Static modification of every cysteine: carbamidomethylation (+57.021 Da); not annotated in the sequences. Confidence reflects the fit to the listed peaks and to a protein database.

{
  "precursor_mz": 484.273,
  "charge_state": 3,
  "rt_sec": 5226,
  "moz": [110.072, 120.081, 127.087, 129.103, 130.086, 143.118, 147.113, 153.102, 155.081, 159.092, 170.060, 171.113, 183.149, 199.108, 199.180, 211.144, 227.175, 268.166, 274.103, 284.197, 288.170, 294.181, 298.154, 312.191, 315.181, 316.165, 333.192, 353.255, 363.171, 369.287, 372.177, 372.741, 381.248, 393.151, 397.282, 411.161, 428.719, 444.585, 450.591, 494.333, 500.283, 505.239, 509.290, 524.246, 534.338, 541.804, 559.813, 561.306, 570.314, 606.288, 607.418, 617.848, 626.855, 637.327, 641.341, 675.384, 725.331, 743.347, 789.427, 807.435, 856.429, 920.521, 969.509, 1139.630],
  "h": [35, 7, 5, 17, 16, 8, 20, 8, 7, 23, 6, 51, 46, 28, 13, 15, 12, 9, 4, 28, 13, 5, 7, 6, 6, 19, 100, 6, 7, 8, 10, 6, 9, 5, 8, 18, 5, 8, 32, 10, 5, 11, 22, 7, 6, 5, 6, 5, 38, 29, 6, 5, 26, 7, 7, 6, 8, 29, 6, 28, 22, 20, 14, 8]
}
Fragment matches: 147.11 y(1) | 333.19 y(2) | 505.24 y(4) | 606.29 y(5) | 743.35 y(6) | 372.18 y(6)++ | 856.43 y(7) | 428.72 y(7)++ | 969.51 y(8) | 541.80 y(9)++ | 1139.63 y(10) | 570.31 y(10)++ | 626.86 y(11)++ | 675.38 y(12)++ | 450.59 y(12)+++ | 199.11 b(2) | 312.19 b(3) | 559.81 b(11)++ | 129.10 y(1)-H2O | 130.09 y(1)-NH3 | 315.18 y(2)-H2O | 316.17 y(2)-NH3 | 725.33 y(6)-H2O | 363.17 y(6)-H2O++ | 561.31 y(10)-H2O++ | 617.85 y(11)-H2O++ | 294.18 b(3)-H2O | 171.11 a(2) | 284.20 a(3) | 183.15 internal-PL-CO | 199.18 internal-LL-CO | 211.14 internal-PL | 227.18 internal-LL | 268.17 internal-PLG | 274.10 internal-TGD | 381.25 internal-PLGL | 397.28 internal-LGLL | 411.16 internal-HTGD | 494.33 internal-PLGLL | 607.42 internal-PLGLLL | 110.07 immonium H | 159.09 immonium W
Shortlist: {"TPLGLLLHTGDWK": 0.99}
Modified residues: none | Theoretical neutral mass: 1449.7980 Da | Explained intensity: 79% | Stretches of unproven order: G10-D11

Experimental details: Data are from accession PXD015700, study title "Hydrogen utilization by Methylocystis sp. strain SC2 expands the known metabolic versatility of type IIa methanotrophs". The sample under study is from Methylocystis hydrogenophila. Experimental condition: strain: SC2; material: cells. Peptides were produced with trypsin as the protease. Source instrument: Q Exactive.